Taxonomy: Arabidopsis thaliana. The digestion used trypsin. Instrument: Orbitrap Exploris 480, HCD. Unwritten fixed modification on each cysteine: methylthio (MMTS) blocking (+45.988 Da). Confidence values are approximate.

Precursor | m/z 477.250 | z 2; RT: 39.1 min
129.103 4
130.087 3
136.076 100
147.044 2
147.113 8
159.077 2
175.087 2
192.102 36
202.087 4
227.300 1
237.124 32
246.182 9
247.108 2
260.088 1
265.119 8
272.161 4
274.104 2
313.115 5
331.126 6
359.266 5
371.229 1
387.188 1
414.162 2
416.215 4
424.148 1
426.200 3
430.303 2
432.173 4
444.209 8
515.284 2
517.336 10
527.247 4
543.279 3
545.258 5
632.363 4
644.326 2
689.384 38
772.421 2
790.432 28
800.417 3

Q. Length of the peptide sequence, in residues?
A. 9 residues.

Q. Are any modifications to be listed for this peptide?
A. Nope.

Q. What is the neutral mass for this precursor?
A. Evaluating 2 × (m/z − 1.00728) gives 952.485 Da.

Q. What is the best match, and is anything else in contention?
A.
- YTGDSALVK - confident

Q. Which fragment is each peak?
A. 136.076 Y immonium; 689.384 y7; 237.124 a2; 790.432 y8; 517.336 y5; 246.182 y2; 147.113 y1; 265.119 b2; 331.126 internal GDSA; 359.266 y3; 632.363 y6; 129.103 y1-H2O; 272.161 internal SAL; 130.087 y1-NH3; 772.421 y8-H2O; 274.104 internal TGD; 430.303 y4; 247.108 b2-H2O; 159.077 internal TG; 371.229 internal SALV; 260.088 internal GDS; 387.188 internal DSAL

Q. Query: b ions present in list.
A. b2.

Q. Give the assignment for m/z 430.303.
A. m/z 430.303 = y4; the last 4 residues (ALVK), charge 1+.

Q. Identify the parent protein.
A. Protease Do-like 9 (DEGP9, Q9FL12), residues 411 to 419; it is shared, with other genes numbering 1.

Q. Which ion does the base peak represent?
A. The annotation at m/z 136.076 is Y immonium, which stands for the immonium ion of tyrosine.